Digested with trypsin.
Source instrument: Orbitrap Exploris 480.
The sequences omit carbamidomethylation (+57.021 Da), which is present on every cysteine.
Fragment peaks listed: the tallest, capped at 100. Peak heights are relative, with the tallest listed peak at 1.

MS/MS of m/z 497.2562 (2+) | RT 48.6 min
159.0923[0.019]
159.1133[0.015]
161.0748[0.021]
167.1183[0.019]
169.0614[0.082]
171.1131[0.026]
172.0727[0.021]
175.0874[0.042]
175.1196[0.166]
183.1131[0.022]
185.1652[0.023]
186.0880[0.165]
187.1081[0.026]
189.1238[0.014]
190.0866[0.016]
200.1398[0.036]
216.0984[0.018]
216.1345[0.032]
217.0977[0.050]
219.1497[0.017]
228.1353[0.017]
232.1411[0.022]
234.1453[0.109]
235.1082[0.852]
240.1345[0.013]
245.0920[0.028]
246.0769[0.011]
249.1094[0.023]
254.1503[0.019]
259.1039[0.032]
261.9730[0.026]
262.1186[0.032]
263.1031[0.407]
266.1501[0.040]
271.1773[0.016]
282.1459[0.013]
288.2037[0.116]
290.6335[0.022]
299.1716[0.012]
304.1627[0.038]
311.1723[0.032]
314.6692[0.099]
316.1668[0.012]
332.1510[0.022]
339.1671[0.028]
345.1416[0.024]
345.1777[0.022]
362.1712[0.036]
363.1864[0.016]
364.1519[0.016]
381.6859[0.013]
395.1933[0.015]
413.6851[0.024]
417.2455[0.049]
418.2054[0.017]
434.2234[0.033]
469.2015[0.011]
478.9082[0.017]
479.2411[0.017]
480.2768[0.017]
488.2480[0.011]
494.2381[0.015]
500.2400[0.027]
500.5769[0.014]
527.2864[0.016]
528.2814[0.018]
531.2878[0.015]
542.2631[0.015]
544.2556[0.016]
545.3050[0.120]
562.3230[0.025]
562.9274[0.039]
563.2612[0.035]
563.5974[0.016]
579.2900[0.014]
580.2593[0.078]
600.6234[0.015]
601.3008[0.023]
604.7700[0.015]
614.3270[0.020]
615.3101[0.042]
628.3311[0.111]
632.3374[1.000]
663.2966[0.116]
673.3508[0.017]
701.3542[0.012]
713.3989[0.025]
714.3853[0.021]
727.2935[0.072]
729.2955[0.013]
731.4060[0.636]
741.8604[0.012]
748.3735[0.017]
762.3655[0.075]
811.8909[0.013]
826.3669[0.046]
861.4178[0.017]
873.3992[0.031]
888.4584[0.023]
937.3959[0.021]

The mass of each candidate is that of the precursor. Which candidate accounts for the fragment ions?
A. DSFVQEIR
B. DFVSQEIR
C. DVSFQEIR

The answer is B, DFVSQEIR.

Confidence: high
Fragment assignments:
- 159.1133: int(VS-CO)
- 175.1196: y(1)
- 187.1081: int(VS)
- 216.0984: int(SQ)
- 235.1082: a(2)
- 245.0920: b(2)-H2O
- 263.1031: b(2)
- 271.1773: y(2)-NH3
- 288.2037: y(2)
- 345.1416: int(SQE)
- 362.1712: b(3)
- 417.2455: y(3)
- 488.2480: prec-H2O²⁺
- 528.2814: y(4)-NH3
- 545.3050: y(4)
- 614.3270: y(5)-H2O
- 615.3101: y(5)-NH3
- 632.3374: y(5)
- 713.3989: y(6)-H2O
- 714.3853: y(6)-NH3
- 731.4060: y(6)